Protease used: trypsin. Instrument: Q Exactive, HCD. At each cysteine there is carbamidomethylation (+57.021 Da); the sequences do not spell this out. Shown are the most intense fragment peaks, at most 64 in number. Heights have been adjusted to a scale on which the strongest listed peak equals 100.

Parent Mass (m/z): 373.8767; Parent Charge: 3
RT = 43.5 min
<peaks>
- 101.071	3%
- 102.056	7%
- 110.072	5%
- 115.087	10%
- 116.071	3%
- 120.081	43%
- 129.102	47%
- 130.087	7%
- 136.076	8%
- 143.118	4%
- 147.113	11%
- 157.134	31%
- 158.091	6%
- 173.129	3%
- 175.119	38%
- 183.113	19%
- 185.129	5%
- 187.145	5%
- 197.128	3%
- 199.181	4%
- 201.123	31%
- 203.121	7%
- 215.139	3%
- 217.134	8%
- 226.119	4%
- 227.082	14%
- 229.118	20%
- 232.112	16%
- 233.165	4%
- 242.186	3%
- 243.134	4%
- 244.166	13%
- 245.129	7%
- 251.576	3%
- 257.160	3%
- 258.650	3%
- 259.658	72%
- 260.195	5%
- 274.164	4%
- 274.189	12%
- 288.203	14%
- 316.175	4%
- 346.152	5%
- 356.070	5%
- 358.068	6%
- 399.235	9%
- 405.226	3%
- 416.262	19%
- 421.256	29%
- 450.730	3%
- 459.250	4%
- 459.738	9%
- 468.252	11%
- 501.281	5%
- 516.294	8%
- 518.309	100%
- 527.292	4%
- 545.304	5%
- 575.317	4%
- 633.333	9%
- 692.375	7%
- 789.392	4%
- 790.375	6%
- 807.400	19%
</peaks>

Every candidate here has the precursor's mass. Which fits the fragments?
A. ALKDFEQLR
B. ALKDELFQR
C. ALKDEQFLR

Best fit: A
Looking at matched b and y ions, we get 9 for A, 5 for B and 6 for C.

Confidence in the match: confident
Ion assignments:
imm Q 101.071
imm E 102.056
imm F 120.081
a2 157.134
y1-NH3 158.091
y1 175.119
b2 185.129
y2 288.203
y3-NH3 399.235
y3 416.262
y7-H2O²⁺ 459.250
y7-NH3²⁺ 459.738
y7²⁺ 468.252
y4-H2O 527.292
y4 545.304
b5 575.317
y5 692.375
y6-H2O 789.392
y6-NH3 790.375
y6 807.400